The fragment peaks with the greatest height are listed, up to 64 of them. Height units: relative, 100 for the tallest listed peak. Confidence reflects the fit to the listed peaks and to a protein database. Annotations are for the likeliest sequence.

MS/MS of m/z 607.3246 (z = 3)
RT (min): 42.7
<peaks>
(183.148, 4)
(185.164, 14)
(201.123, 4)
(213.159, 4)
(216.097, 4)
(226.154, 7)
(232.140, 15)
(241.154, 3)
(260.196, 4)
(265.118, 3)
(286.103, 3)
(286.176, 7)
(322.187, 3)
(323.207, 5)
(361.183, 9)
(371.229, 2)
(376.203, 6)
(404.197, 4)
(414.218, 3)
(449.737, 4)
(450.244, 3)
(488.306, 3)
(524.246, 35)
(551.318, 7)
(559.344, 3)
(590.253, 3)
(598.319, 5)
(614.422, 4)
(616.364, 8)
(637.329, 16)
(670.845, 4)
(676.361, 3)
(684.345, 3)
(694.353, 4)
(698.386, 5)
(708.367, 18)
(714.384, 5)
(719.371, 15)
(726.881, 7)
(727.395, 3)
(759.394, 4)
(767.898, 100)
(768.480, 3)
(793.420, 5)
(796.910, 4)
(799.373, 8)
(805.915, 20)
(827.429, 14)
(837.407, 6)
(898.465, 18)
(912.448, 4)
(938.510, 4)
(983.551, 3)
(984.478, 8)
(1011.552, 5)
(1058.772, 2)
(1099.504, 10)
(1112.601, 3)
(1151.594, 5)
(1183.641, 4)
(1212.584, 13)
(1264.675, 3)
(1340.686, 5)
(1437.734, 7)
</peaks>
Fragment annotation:
  232.140 y2+ +GR
  361.183 y3+ +E
  524.246 y4+ +Y
  637.329 y5+ +I
  708.367 y6+ +A
  837.407 y7+ +E
  984.478 y8+ +F
  1099.504 y9+ +D
  1212.584 y10+ +I
  1340.686 y11+ +K
  670.845 y11++
  1437.734 y12+ +P
  719.371 y12++
  767.898 y13++ +P
  286.176 b3+ +TAI
  983.551 b9+
  1112.601 b10+ +E
  1183.641 b11+ +A
  226.154 internal-PK
  323.207 internal-PPK
  551.318 internal-PPKID
  698.386 internal-PPKIDF
Candidate peptides:
  TAIPPKIDFEAIYEGR: 99%
PTMs: none
Molecular formula: C84H130N20O25
Backbone bonds with an ion: 12 of 15
Protein: Coronin (CTHT_0070970, G0SFI7)
Taxon: Chaetomium thermophilum
Measured neutral mass: 1818.952 Da
Residues whose order the peaks leave open: T1-I3, G15-R16

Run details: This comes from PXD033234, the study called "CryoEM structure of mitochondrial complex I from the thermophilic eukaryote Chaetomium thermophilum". The sample under study is from Thermochaetoides thermophila. Purified complex I reduced with TCEP, alkylated with IAA, digested on S-Trap, C18 desalted; nanoLC on 50 cm C18 column, 45 min gradient, Orbitrap Fusion Lumos data-dependent HCD. Recorded for this sample: material: purified mitochondrial complex I. The sample was digested using trypsin. Instrument: Orbitrap Fusion Lumos (fragmentation by HCD).